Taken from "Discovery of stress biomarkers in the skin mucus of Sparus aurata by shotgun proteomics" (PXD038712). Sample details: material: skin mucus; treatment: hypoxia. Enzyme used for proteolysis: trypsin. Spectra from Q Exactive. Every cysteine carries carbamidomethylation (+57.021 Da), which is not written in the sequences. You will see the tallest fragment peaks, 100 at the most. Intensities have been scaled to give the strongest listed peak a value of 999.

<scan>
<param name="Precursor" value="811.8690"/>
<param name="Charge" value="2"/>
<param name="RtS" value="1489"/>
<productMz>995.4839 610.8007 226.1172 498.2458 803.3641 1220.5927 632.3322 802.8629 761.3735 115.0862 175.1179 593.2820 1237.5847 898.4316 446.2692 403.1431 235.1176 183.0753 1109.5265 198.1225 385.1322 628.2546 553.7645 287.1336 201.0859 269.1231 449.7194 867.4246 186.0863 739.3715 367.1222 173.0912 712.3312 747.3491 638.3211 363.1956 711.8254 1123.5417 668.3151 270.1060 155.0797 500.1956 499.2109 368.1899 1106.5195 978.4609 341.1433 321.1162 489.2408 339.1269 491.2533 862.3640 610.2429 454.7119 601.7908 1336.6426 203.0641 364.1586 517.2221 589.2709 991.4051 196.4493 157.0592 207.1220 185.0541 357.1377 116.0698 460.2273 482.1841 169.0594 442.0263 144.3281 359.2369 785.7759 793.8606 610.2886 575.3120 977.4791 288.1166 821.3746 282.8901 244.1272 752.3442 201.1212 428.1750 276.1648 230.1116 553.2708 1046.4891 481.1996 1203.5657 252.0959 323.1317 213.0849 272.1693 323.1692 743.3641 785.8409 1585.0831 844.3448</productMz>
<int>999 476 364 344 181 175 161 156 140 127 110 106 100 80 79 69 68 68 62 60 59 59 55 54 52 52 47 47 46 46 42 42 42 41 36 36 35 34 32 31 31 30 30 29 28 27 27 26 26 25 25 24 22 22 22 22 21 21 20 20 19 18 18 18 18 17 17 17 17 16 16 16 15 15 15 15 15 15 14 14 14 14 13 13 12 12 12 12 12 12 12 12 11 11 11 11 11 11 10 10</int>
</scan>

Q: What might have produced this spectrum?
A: EASDPQPHEGESALR, probability 90%

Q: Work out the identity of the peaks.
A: 995.4839 is y9, 610.8007 is y11(2+), 226.1172 is int PQ, 498.2458 is y9(2+), 803.3641 is precursor-H2O(2+)+i, 1220.5927 is y11, 632.3322 is y6, 802.8629 is precursor-H2O(2+), 761.3735 is y7, 175.1179 is y1, 898.4316 is y8, 446.2692 is y4, 403.1431 is b4, 235.1176 is int PH, 183.0753 is b2-H2O, 198.1225 is int PQ-CO, 385.1322 is b4-H2O, 628.2546 is b6, 553.7645 is y10-NH3(2+), 201.0859 is b2, 449.7194 is y8(2+), 173.0912 is a2, 712.3312 is y13(2+)+i, 747.3491 is y14(2+), 711.8254 is y13(2+), 1123.5417 is y10, 668.3151 is y12(2+), 270.1060 is b3-H2O, 500.1956 is b5, 1106.5195 is y10-NH3, 978.4609 is y9-NH3, 341.1433 is int DPQ, 489.2408 is y9-H2O(2+), 862.3640 is b8, 610.2429 is b6-H2O, 601.7908 is y11-H2O(2+), 203.0641 is int SD, 364.1586 is int PHE, 589.2709 is int PQPHE, 991.4051 is b9, 207.1220 is int PH-CO, 185.0541 is int SD-H2O, 460.2273 is int PQPH, 482.1841 is b5-H2O, 359.2369 is y3, 575.3120 is y5, 977.4791 is y9-H2O, 288.1166 is b3, 428.1750 is int SDPQ, 553.2708 is y10-H2O(2+), 1203.5657 is y11-NH3, 213.0849 is int DP, 323.1692 is int PQP, 743.3641 is y7-H2O, 844.3448 is b8-H2O